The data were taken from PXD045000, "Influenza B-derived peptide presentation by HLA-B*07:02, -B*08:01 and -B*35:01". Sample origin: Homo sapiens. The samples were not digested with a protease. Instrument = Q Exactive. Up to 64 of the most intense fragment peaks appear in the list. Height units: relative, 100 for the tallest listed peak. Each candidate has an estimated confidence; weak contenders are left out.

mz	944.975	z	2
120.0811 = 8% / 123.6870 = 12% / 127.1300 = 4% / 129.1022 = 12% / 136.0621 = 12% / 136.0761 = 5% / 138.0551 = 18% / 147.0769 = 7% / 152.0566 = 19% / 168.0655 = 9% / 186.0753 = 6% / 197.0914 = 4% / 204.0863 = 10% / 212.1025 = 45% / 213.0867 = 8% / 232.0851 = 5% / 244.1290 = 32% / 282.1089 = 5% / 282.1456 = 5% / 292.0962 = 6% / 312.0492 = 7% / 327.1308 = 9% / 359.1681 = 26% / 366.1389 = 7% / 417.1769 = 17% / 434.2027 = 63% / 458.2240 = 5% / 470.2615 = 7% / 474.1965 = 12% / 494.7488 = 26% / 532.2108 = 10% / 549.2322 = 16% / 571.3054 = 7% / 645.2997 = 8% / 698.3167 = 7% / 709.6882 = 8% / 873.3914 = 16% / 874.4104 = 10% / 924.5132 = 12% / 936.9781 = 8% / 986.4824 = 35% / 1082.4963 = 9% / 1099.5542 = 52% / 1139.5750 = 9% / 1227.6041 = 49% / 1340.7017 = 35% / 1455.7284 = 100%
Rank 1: KDDVAQTDLLQIDPNFG
Match probability: 99%
Mods: none | Matched intensity: 61% | Cleavages seen: 7 of 16 | Protein match: Amino acid transporter heavy chain SLC3A2 (SLC3A2, P08195) | Position in protein: 269-285 | Neutral mass: 1887.935 Da | Order not shown by the fragments: K1-D2, D3-V4, A5-D8, Q11-I12, P14-G17
Marked peaks:
- y4, 434.2027
- y5, 549.2322
- b2, 244.1290
- b4, 458.2240
- b8, 873.3914
- b9, 986.4824
- b10, 1099.5542
- b12, 1340.7017
- b13, 1455.7284
- y4-NH3, 417.1769
- int. PN, 212.1025
- int. DP, 213.0867
- int. DPN, 327.1308
- int. PNF, 359.1681
- int. DLLQ, 470.2615
- int. DPNF, 474.1965
- F immonium, 120.0811